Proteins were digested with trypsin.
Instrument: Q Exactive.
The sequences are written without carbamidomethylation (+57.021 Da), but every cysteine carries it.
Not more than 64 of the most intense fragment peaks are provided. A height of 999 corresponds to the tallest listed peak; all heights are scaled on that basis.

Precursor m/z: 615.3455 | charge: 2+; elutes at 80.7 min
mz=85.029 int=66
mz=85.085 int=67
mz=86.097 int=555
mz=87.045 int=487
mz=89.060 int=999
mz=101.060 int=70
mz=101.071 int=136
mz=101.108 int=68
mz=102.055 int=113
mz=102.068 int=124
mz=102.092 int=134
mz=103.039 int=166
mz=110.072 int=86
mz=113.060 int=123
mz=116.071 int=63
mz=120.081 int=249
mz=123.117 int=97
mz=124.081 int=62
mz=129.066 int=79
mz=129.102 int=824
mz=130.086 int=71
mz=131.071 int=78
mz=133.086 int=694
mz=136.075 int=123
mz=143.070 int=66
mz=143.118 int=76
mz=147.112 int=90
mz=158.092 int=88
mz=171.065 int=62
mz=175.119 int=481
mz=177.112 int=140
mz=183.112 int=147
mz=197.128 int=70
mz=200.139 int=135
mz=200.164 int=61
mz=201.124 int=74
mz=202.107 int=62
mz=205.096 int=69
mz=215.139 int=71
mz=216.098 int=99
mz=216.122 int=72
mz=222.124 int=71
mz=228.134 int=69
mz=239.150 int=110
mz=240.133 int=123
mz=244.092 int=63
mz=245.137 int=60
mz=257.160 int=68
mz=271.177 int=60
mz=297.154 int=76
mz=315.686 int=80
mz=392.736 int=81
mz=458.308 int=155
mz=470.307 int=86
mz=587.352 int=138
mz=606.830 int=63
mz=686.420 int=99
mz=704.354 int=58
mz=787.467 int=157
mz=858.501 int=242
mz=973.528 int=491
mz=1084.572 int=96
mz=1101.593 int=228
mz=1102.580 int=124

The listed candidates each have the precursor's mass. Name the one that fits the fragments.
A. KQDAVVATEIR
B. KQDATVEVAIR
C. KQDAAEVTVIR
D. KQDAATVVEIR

B
The number of matched b and y ions is 6 for A, 9 for B, 6 for C and 6 for D.

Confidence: high, 99%
Identified fragments: 86.097 imm(L/I), 101.071 imm(Q), 101.108 a1, 102.055 imm(E), 158.092 y1-NH3, 175.119 y1, 239.150 b2-H2O, 240.133 b2-NH3, 257.160 b2, 271.177 y2-NH3, 458.308 y4, 587.352 y5, 606.830 precursor-NH3 2+, 686.420 y6, 787.467 y7, 858.501 y8, 973.528 y9, 1084.572 y10-NH3, 1101.593 y10